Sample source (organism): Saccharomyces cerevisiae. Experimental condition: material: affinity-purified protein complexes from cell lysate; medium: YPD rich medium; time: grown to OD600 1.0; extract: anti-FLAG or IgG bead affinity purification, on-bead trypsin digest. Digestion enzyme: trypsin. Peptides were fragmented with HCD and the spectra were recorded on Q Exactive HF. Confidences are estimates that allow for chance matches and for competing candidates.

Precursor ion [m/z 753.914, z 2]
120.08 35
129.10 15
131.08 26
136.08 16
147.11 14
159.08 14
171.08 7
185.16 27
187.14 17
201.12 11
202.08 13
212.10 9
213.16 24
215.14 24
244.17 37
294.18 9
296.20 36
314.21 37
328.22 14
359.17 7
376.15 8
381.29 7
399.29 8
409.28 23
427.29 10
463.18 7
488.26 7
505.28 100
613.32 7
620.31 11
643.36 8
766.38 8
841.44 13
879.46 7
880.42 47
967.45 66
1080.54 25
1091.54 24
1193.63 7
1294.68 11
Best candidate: LVTLISPYDPNFK
Probability: 99%
Chemical formula: C72H111N15O20 | Calculated mass: 1505.8130 Da | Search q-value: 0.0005 | Protein match: Histone demethylase JHD2 (JHD2, P47156) | Precursor neutral mass: 1505.813 Da | Cleavage: one end was not made by the enzyme
Peak annotations: [(147.11, "y1"), (294.18, "y2"), (505.28, "y4"), (620.31, "y5"), (880.42, "y7"), (967.45, "y8"), (1080.54, "y9"), (1193.63, "y10"), (1294.68, "y11"), (213.16, "b2"), (314.21, "b3"), (427.29, "b4"), (129.10, "y1-H2O"), (488.26, "y4-NH3"), (296.20, "b3-H2O"), (409.28, "b4-H2O"), (185.16, "a2"), (399.29, "a4"), (187.14, "internal-TL-CO"), (201.12, "internal-VT"), (212.10, "internal-PN"), (215.14, "internal-TL"), (328.22, "internal-TLI"), (359.17, "internal-PNF"), (376.15, "internal-PYD"), (463.18, "internal-SPYD"), (120.08, "Imm-F"), (136.08, "Imm-Y")]